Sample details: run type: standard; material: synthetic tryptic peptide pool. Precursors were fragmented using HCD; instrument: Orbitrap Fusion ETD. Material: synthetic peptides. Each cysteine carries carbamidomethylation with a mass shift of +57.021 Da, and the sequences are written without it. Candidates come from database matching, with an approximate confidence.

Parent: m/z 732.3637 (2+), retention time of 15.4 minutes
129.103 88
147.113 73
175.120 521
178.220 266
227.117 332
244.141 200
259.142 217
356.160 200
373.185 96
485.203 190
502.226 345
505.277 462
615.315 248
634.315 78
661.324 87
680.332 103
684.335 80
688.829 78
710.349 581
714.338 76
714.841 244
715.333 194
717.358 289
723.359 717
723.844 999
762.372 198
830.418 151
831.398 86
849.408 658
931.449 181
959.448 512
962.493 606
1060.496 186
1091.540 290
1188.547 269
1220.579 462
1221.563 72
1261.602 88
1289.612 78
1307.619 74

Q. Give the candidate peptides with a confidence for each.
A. SREELSQETQTR (prob. 99%)

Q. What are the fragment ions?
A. 723.844: parent-NH3++, 723.359: parent-H2O++, 849.408: y7, 962.493: y8, 175.120: y1, 959.448: b8, 1220.579: y10, 505.277: y4, 502.226: b4, 227.117: b2-NH3, 1091.540: y9, 1188.547: b10, 615.315: b5, 259.142: y2-NH3, 244.141: b2, 356.160: b3-NH3, 762.372: y6, 485.203: b4-NH3, 1060.496: b9, 931.449: a8, 830.418: b7, 680.332: y11-NH3++, 373.185: b3, 1261.602: a11, 831.398: y7-H2O, 684.335: b6-H2O, 634.315: y5, 688.829: y11++, 1289.612: b11, 1221.563: y10 13C